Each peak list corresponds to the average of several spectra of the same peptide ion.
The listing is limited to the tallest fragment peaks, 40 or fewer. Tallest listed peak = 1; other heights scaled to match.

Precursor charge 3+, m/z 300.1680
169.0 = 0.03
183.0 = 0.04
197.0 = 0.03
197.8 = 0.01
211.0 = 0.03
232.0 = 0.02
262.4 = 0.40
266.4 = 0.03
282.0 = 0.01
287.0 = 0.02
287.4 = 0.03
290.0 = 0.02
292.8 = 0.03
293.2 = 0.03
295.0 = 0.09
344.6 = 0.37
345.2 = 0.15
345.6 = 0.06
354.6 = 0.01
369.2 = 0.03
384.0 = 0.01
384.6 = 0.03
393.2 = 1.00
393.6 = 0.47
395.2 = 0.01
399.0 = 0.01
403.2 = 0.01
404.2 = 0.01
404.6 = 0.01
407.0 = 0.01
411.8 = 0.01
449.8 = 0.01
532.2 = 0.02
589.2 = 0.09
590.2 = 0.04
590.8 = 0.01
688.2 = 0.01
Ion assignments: 232.0 (y2 +GR), 369.2 (y3 +H), 589.2 (y5 +GY), 295.0 (y5++), 344.6 (y6++ +V), 393.2 (y7++ +P), 262.4 (y7+++), 211.0 (b2 +LP), 183.0 (a2), 590.2 (y5 13C)
Likeliest peptide: LPVGYHGR
How sure: 99%
Runners-up: n/a
Modifications: none | Elemental formula: C41H63N13O10 | Monoisotopic mass: 897.4821 Da | Bond coverage: 5 of 7

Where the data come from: In terms of species, the sample is from Danio rerio. MS2 fragmentation method: CID. Fragment m/z values are accurate only to about 0.5.